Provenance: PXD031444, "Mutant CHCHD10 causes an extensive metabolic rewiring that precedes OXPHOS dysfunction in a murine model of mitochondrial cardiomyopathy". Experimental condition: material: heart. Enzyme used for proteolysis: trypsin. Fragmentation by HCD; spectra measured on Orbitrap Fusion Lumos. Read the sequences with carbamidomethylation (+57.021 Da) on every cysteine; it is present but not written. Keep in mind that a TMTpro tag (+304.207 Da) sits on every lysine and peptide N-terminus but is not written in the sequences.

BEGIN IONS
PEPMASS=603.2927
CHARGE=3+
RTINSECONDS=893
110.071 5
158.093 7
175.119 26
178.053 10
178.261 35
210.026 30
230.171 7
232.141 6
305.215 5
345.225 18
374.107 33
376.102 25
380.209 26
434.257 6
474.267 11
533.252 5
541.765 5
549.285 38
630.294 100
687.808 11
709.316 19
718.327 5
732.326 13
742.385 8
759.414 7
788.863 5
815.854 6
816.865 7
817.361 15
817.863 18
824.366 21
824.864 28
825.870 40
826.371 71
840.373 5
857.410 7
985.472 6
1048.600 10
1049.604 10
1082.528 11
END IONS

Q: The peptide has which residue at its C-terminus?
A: Residue: arginine (R).

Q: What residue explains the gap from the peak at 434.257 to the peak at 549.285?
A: The residue matching the gap of 115.028 is aspartate (D), residue mass 115.027.

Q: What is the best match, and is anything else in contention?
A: EDCPQDREELGR - very high, 99%

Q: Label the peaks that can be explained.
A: 630.294: y10^2+ | 549.285: b2 | 380.209: y6^2+ | 175.119: y1 | 709.316: b3 | 345.225: y3 | 732.326: b9^2+ | 1082.528: y9-NH3 | 687.808: y11^2+ | 474.267: y4 | 742.385: y6-NH3 | 759.414: y6 | 158.093: y1-NH3 | 857.410: y7-NH3 | 434.257: b1 | 232.141: y2 | 985.472: y8-NH3 | 305.215: whole tag | 788.863: b10^2+ | 541.765: y9-NH3^2+

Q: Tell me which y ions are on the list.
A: y1, y2, y3, y4, y6, y10 and y11.

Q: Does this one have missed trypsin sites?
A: 1: after R7.